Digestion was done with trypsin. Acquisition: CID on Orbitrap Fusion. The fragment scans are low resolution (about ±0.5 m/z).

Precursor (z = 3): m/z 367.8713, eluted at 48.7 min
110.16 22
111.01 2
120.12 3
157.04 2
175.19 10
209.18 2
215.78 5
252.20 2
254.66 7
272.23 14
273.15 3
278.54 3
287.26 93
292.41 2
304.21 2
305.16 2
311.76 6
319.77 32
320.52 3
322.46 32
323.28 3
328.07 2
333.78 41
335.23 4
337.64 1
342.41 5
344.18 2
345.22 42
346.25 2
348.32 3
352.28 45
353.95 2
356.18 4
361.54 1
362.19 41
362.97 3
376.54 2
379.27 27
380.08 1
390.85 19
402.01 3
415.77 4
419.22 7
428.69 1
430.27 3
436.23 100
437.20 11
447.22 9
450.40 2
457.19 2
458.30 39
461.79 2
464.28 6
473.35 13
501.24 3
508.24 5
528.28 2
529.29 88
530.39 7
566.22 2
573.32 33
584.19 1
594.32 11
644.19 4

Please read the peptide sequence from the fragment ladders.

Since the precursor at m/z 367.8713 has charge 3+, its neutral mass is 1100.592 Da.

y-ion series, C-terminus onward, starting at 19.018 (water plus a proton):
y1 175.19: +156.17 = R
y3 436.23: +261.04 = a gap, perhaps C(+57.02) + T, or F + N, or M(+15.99) + N
y4 573.32: +137.09 = H
The whole peptide (MH+) lies 528.28 above the last y ion, matching a gap, perhaps L/I + W, after taking off the terminal +229.16

b series, N-terminal end first, starting from the mass of a proton (1.007):
b1 345.22: +344.21 = D with the terminal +229.16
b2 458.30: +113.08 = L/I
b3 529.29: +70.99 = A

Reading, N- to C-terminus: [+229.1629]-DLAH[261.04 Da]R (unresolved stretches are given as masses). Any L could be I.

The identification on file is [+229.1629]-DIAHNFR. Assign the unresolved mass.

Gap 261.04 -> NF (261.111)
Calculated mass 1100.593 Da; observed 1100.592 Da.

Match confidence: 99%
Peak assignments:
- 436.23: y3
- 287.26: y4++
- 529.29: b3
- 345.22: b1
- 362.19: precursor-H2O+++
- 333.78: b4++
- 458.30: b2
- 573.32: y4
- 322.46: y5++
- 379.27: y6++
- 110.16: Imm-H
- 390.85: b5++
- 437.20: y3 iso1
- 175.19: y1
- 530.39: b3 iso1
- 419.22: y3-NH3
- 464.28: b6++
- 120.12: Imm-F
- 430.27: a2
- 305.16: y2-NH3